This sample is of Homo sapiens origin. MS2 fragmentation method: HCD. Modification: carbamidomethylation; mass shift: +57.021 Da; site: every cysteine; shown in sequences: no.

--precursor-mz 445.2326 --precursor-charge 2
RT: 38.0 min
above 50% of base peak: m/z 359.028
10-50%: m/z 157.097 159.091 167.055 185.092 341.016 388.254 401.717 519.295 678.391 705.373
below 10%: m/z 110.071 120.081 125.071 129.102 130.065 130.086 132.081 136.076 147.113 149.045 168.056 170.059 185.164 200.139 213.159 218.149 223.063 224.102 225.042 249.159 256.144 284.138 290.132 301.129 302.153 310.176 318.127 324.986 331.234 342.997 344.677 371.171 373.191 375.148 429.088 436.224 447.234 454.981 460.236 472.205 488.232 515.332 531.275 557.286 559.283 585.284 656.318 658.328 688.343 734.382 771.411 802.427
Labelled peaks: y6 at 705.373, y7++ at 401.717, y5 at 519.295, a2 at 157.097, y4 at 388.254, immonium W at 159.091, b2 at 185.092, y1 at 147.113, y1-H2O at 129.102, y2 at 218.149, y6-NH3++ at 344.677, int PW at 284.138, b3 at 371.171, int PW-CO at 256.144, y1-NH3 at 130.086, int WMG at 375.148, y7 at 802.427, int MGL at 302.153, int MGLA at 373.191, int WM-CO at 290.132, y6-NH3 at 688.343, precursor-H2O++ at 436.224, int WMGL at 488.232, int WM at 318.127, y2-H2O at 200.139, y3 at 331.234, int PWMGL at 585.284, int PWMGLA at 656.318
Peptide matches:
1. SPWMGLAK - 99%
Elemental formula: C41H64N10O10S
Cleavages seen: 7 of 7
Protein's organism: Homo sapiens
Precursor neutral mass: 888.451 Da
Stretches of unproven order: none